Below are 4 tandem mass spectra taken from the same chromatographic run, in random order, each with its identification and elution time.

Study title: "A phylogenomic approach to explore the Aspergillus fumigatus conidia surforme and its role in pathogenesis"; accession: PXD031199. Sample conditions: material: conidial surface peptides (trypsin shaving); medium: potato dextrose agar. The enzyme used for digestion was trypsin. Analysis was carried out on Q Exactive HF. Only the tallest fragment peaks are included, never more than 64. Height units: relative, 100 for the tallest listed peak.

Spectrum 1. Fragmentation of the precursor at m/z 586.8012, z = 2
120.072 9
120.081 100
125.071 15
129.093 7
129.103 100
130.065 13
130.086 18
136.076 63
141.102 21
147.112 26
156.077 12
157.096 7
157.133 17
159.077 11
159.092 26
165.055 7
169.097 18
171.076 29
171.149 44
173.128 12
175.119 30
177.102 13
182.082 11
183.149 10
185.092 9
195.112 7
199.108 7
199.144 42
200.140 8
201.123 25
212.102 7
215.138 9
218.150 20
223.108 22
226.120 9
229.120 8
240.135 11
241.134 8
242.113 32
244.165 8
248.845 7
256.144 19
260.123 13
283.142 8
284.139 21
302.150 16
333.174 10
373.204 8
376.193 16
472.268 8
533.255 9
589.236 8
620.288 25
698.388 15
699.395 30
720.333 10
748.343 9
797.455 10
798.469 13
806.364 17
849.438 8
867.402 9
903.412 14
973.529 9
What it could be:
1. VVAPWSAEDAK (confident)
Assignments:
y1: 147.112
y2: 218.150
y3: 333.174
y5: 533.255
y6: 620.288
y7: 806.364
y8: 903.412
b2: 199.144
y1-H2O: 129.103
y1-NH3: 130.086
y2-H2O: 200.140
y2-NH3: 201.123
a2: 171.149
immonium W: 159.092
Retention time: 44.4 min

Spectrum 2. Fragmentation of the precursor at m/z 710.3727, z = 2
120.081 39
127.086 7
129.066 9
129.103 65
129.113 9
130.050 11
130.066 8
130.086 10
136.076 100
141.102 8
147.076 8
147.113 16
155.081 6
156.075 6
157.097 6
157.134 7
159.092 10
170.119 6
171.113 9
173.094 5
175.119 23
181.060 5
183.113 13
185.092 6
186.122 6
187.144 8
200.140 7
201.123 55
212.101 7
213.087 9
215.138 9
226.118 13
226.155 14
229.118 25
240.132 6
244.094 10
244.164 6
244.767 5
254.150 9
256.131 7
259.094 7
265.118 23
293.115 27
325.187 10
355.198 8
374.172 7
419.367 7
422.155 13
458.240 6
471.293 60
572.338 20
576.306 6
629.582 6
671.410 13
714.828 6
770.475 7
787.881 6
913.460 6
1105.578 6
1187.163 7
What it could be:
1. EVYEEVVTPGVAK (confident)
Assignments:
y1: 147.113
y5: 471.293
y6: 572.338
y7: 671.410
y8: 770.475
b2: 229.118
y1-H2O: 129.103
y1-NH3: 130.086
y2-H2O: 200.140
b3-H2O: 374.172
a2: 201.123
int PGV: 254.150
int TPG: 256.131
int PGVA: 325.187
int VTPG: 355.198
int YEE: 422.155
immonium Y: 136.076
Retention time: 42.7 min

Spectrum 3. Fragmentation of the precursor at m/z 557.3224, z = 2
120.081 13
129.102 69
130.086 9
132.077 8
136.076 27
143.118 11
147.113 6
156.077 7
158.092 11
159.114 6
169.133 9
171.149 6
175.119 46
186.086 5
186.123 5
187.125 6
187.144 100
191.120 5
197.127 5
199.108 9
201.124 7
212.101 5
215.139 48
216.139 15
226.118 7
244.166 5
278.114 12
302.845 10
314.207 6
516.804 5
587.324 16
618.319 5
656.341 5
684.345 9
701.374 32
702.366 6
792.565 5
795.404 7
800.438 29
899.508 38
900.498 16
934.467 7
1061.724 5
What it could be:
1. TIVVNGQQVR (confident)
Assignments:
y1: 175.119
y5: 587.324
y6: 701.374
y7: 800.438
y8: 899.508
b2: 215.139
b3: 314.207
y1-NH3: 158.092
y6-NH3: 684.345
b2-H2O: 197.127
a2: 187.144
int GQ: 186.086
Retention time: 35.2 min

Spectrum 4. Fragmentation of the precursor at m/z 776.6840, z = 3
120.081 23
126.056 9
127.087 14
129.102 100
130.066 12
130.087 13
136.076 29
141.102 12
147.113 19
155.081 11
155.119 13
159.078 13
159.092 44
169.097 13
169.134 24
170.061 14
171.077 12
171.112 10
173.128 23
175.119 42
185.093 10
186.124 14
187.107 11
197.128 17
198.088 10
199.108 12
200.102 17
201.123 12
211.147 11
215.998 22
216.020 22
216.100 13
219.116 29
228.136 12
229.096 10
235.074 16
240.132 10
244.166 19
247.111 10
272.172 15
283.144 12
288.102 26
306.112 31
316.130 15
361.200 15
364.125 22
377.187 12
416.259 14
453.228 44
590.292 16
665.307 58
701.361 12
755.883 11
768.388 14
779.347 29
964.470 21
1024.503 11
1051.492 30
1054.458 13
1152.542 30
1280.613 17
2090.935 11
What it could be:
1. ASM(ox)VWEEAQQTSGKNPDFMR (confident)
Assignments:
y1: 175.119
y3: 453.228
y5: 665.307
y6: 779.347
y8: 964.470
y9: 1051.492
y10: 1152.542
y11: 1280.613
b2: 159.078
b3: 306.112
b3-H2O: 288.102
immonium F: 120.081
immonium W: 159.092
Retention time: 48.0 min